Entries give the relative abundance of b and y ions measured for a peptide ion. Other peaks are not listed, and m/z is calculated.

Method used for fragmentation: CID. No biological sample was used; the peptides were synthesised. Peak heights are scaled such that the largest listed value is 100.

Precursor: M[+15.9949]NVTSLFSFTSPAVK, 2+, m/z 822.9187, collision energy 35
983.520|100 = y9
1284.683|87 = y12
836.451|72 = y8
414.271|39 = y4
1183.636|39 = y11
361.154|33 = b3
749.419|31 = y7
501.303|30 = y5
602.351|29 = y6
1096.604|28 = y10
662.318|15 = b6
809.386|14 = b7
1144.534|14 = b10
1231.566|14 = b11
462.202|11 = b4
1383.752|11 = y13
896.418|9 = b8
1498.725|9 = b14
262.086|8 = b2
1043.487|8 = b9
549.234|3 = b5
246.181|2 = y2
692.380|2 = y13^2+
1399.656|2 = b13
317.218|1 = y3
592.322|1 = y11^2+

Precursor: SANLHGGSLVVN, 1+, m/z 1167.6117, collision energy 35
1035.558|100 = b11
936.490|73 = b10
837.421|17 = b9
523.262|8 = b5
724.337|8 = b8
782.416|8 = y8
580.284|5 = b6
637.305|4 = b7
1009.543|3 = y10
895.500|2 = y9

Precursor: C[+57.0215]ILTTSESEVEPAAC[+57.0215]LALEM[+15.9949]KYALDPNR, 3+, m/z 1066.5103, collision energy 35
1406.162|100 = y25^2+
1197.077|98 = y21^2+
1039.506|92 = y18^2+
1305.115|79 = y23^2+
974.985|73 = y17^2+
1355.639|61 = y24^2+
1462.704|61 = y26^2+
1089.040|45 = y19^2+
976.521|39 = y8
1261.599|36 = y22^2+
1349.145|31 = b24^2+
1153.561|27 = y20^2+
386.215|15 = y3
1252.599|15 = y10
892.408|13 = b8
1021.451|12 = b9
1249.562|12 = b11
387.206|10 = b3
805.376|10 = b7
926.458|10 = y16^2+
1120.519|9 = b10
890.940|7 = y15^2+
1455.184|7 = b26^2+
488.254|6 = b4
589.301|6 = b5
848.426|6 = y7
1175.552|6 = b21^2+
1346.614|6 = b12
685.363|5 = y6
855.421|5 = y14^2+
1257.084|5 = b22^2+
1365.683|5 = y11
1417.651|5 = b13
1488.689|5 = b14
676.333|4 = b6
775.406|4 = y13^2+
1123.556|4 = y9
1292.603|4 = b23^2+
1512.206|4 = b27^2+
614.326|3 = y5
626.803|3 = y10^2+
683.345|3 = y11^2+
1436.720|3 = y12
1549.804|3 = y13
501.242|2 = y4
718.864|2 = y12^2+
1519.246|2 = y27^2+
424.717|1 = y7^2+
488.764|1 = y8^2+
562.282|1 = y9^2+

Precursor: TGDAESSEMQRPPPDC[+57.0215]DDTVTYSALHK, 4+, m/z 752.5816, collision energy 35
845.381|100 = y22^3+
908.330|49 = b9
912.074|47 = y24^3+
888.395|37 = y23^3+
816.370|33 = y21^3+
950.417|33 = y25^3+
819.436|17 = y7
787.360|11 = y20^3+
596.749|10 = b11^2+
274.103|8 = b3
718.388|8 = y6
744.346|8 = y19^3+
1036.389|8 = b10
605.945|7 = y16^3+
700.665|7 = y18^3+
474.183|6 = b5
657.979|6 = y17^3+
705.322|6 = y12^2+
986.465|6 = y17^2+
345.140|5 = b4
555.325|5 = y5
969.424|5 = y26^3+
1192.490|5 = b11
567.793|4 = y10^2+
859.888|4 = y15^2+
918.504|4 = y8
954.404|4 = b26^3+
1019.552|4 = y9
410.222|3 = y7^2+
510.280|3 = y9^2+
994.883|3 = b18^2+
1045.407|3 = b19^2+
459.756|2 = y8^2+
561.215|2 = b6
645.275|2 = b12^2+
648.247|2 = b7
742.328|2 = b14^2+
799.841|2 = b15^2+
811.362|2 = y14^2+
879.857|2 = b16^2+
937.370|2 = b17^2+
1050.494|2 = y18^2+
1116.015|2 = y19^2+
1145.465|2 = b21^2+
284.172|1 = y2
397.256|1 = y3
468.293|1 = y4
541.244|1 = y14^3+
693.801|1 = b13^2+
777.290|1 = b8
1134.579|1 = y10

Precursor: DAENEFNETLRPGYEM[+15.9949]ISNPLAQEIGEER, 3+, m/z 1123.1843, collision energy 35
1024.983|100 = y18^2+
1319.586|56 = b11
1141.585|25 = y10
1103.034|24 = y19^2+
1255.628|16 = y11
931.448|15 = y8
860.411|12 = y7
1210.100|12 = y21^2+
1342.660|11 = y12
1013.447|9 = b17^2+
490.226|8 = y4
732.352|8 = y6
1254.571|8 = b22^2+
1331.642|8 = y23^2+
1439.664|8 = b25^2+
1219.052|7 = b21^2+
1159.576|6 = y20^2+
571.296|5 = y10^2+
603.310|5 = y5
1274.621|5 = y22^2+
1050.401|4 = b9
1163.485|4 = b10
1469.698|4 = y25^2+
949.353|3 = b8
1383.122|3 = b24^2+
1526.719|3 = y26^2+
801.893|2 = y14^2+
866.415|2 = y15^2+
1044.532|2 = y9
1056.963|2 = b18^2+
1113.984|2 = b19^2+
1162.510|2 = b20^2+
1318.600|2 = b23^2+
1532.696|2 = b27^2+
1597.217|2 = b28^2+
559.199|1 = b5
628.318|1 = y11^2+
706.268|1 = b6
708.823|1 = b12^2+
820.311|1 = b7
956.905|1 = b16^2+
976.457|1 = y17^2+
1455.744|1 = y13
1636.724|1 = b14

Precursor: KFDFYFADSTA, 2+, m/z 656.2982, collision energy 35
611.267|100 = y6
701.329|100 = b5
848.398|78 = b6
919.435|70 = b7
538.266|50 = b4
611.774|50 = b10^2+
1034.462|46 = b8
1121.494|41 = b9
774.330|35 = y7
464.199|28 = y5
561.251|26 = b9^2+
921.399|13 = y8
393.162|11 = y4
517.735|9 = b8^2+
278.135|7 = y3
391.198|7 = b3
1036.426|6 = y9
191.103|4 = y2
424.703|4 = b6^2+
1222.542|4 = b10
460.221|2 = b7^2+

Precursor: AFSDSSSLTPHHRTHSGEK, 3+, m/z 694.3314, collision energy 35
931.941|100 = y17^2+
831.393|22 = b15^2+
888.425|21 = y16^2+
593.297|16 = y10^2+
787.395|15 = y14^2+
682.268|14 = b7
643.821|11 = y11^2+
743.879|11 = y13^2+
219.113|3 = b2
967.941|3 = b18^2+
421.172|2 = b4
476.241|2 = y8^2+
658.315|2 = y6
1005.475|2 = y18^2+
306.145|1 = b3
407.712|1 = y7^2+
544.771|1 = y9^2+

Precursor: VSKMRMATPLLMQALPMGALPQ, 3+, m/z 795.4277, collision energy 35
1071.077|100 = b20^2+
244.129|6 = y2
836.459|6 = b15^2+
1014.535|6 = b19^2+
713.365|3 = y7
614.849|2 = b11^2+
680.369|2 = b12^2+
779.917|1 = b14^2+

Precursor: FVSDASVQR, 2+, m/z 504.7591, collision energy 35
762.374|100 = y7
247.144|25 = b2
489.278|10 = y4
560.315|8 = y5
675.342|6 = y6
520.240|4 = b5
303.178|3 = y2
334.176|3 = b3
402.246|3 = y3
449.203|3 = b4
381.691|2 = y7^2+
175.119|1 = y1
431.225|1 = y8^2+
607.272|1 = b6
706.341|1 = b7
834.399|1 = b8

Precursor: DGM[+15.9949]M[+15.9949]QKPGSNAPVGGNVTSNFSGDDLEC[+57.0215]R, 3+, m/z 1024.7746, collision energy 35
962.429|100 = y18^2+
1175.522|71 = y23^2+
1400.575|66 = y12
951.384|62 = y8
864.352|54 = y7
1149.466|51 = b11
836.875|38 = b17^2+
987.936|37 = b20^2+
997.947|37 = y19^2+
1299.527|35 = y11
1098.452|29 = y9
1061.470|28 = b21^2+
1345.588|26 = b13
1212.495|25 = y10
1239.569|23 = y24^2+
835.857|18 = y15^2+
887.398|17 = b18^2+
1402.609|17 = b14
692.303|15 = y5
723.280|15 = b6
1305.066|15 = b26^2+
595.185|14 = b5
1078.429|14 = b10
1133.497|14 = b23^2+
577.276|11 = y4
1191.010|11 = b24^2+
1369.587|11 = b27^2+
807.330|9 = y6
1104.986|9 = b22^2+
1303.599|9 = y25^2+
464.192|8 = y3
623.763|8 = b12^2+
673.297|8 = b13^2+
820.333|8 = b7
877.354|8 = b8
913.902|8 = y17^2+
930.914|8 = b19^2+
335.150|6 = y2
787.340|6 = b16^2+
1126.995|6 = y22^2+
1450.634|6 = y27^2+
1499.643|6 = y13
1727.729|6 = y16
404.169|5 = y6^2+
467.126|5 = b4
575.237|5 = b11^2+
606.751|5 = y10^2+
750.325|5 = y13^2+
964.386|5 = b9
1246.519|5 = b12
1248.524|5 = b25^2+
1377.116|5 = y26^2+
1449.602|5 = b28^2+
1459.630|5 = b15
1613.686|5 = y14
410.670|3 = b7^2+
539.718|3 = b10^2+
650.267|3 = y11^2+
700.791|3 = y12^2+
701.808|3 = b14^2+
730.319|3 = b15^2+
1573.673|3 = b16
1670.708|3 = y15
1672.742|3 = b17
1773.789|3 = b18
1923.850|3 = y18
439.181|2 = b8^2+
1826.797|2 = y17

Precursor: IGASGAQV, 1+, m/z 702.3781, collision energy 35
585.299|100 = b7
457.241|45 = b6
461.235|24 = y5
532.273|23 = y6
589.294|9 = y7
246.145|7 = y2
374.203|6 = y4
386.203|6 = b5
317.182|3 = y3
329.182|3 = b4
242.150|2 = b3

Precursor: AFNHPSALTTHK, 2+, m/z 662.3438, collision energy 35
854.473|100 = y8
654.299|51 = b6
470.215|25 = b4
553.291|15 = y10^2+
589.291|13 = b11^2+
496.270|10 = y9^2+
626.825|8 = y11^2+
1177.575|8 = b11
757.420|7 = y7
991.532|7 = y9
427.740|6 = y8^2+
838.421|6 = b8
939.468|6 = b9
1040.516|6 = b10
385.219|5 = y3
486.267|5 = y4
599.351|5 = y5
567.267|4 = b5
1105.575|4 = y10
284.172|3 = y2
520.762|3 = b10^2+
725.337|3 = b7
333.156|2 = b3
670.388|2 = y6

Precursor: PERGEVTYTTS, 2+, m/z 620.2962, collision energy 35
567.775|100 = b10^2+
932.447|57 = b8
517.251|53 = b9^2+
668.336|36 = b6
1033.495|36 = b9
769.384|29 = b7
569.268|16 = b5
571.770|16 = y10^2+
466.727|14 = b8^2+
572.256|14 = y5
207.098|9 = y2
308.145|7 = y3
385.196|7 = b7^2+
471.209|7 = y4
383.204|4 = b3
440.225|4 = b4
507.249|4 = y9^2+
671.325|4 = y6
285.138|3 = b5^2+
334.672|3 = b6^2+
857.389|1 = y8
1013.490|1 = y9

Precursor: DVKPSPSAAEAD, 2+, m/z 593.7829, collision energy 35
527.282|100 = b5
844.368|55 = y9
982.484|47 = b10
782.404|25 = b8
853.441|25 = b9
536.269|23 = y11^2+
486.735|18 = y10^2+
491.746|18 = b10^2+
660.284|18 = y7
563.231|15 = y6
711.367|15 = b7
205.082|12 = y2
343.198|12 = b3
972.463|11 = y10
405.162|9 = y4
427.224|9 = b9^2+
215.103|8 = b2
334.124|7 = y3
356.187|4 = b7^2+
476.199|4 = y5
391.706|3 = b8^2+
440.250|3 = b4
747.316|3 = y8
1053.521|3 = b11
312.671|2 = b6^2+